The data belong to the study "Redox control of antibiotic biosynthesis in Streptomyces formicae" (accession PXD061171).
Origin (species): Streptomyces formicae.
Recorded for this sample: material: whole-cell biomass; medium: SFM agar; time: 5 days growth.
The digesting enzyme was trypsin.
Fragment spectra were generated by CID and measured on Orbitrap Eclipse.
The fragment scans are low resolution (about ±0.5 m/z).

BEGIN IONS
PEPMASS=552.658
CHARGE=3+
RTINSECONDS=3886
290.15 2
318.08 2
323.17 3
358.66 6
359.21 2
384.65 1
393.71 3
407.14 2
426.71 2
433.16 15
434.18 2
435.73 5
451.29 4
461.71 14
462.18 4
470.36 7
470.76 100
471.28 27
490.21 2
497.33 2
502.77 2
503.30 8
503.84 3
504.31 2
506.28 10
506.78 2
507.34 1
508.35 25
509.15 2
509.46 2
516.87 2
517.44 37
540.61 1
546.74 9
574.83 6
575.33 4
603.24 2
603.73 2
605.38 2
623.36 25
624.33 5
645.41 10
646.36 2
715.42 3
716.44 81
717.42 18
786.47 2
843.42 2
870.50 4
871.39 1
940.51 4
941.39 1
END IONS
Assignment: [TMTpro]-VLQAPGYDGK[TMTpro]
Confidence: 99%
Could also be: nothing close
PTMs: a TMTpro tag on the N-terminus and a TMTpro tag on K10
Cleavages seen: 7 of 9
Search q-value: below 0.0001
Protein's organism: Streptomyces formicae
Residues whose order the peaks leave open: V1-Q3
Ion assignments:
ion	m/z
y1	451.29
y2	508.35
y3	623.36
y4	786.47
y4^2	393.71
y5	843.42
y6	940.51
y6^2	470.76
y7^2	506.28
b3	645.41
b4	716.44
b6	870.50
b6^2	435.73
b8^2	574.83
y6-H2O^2	461.71
b7^2 or b2	517.44
precursor-H2O^3	546.74
y2+i	509.15
y3+i	624.33
b3+i	646.36
b4+i	717.42
b6+i	871.39
y6+i	941.39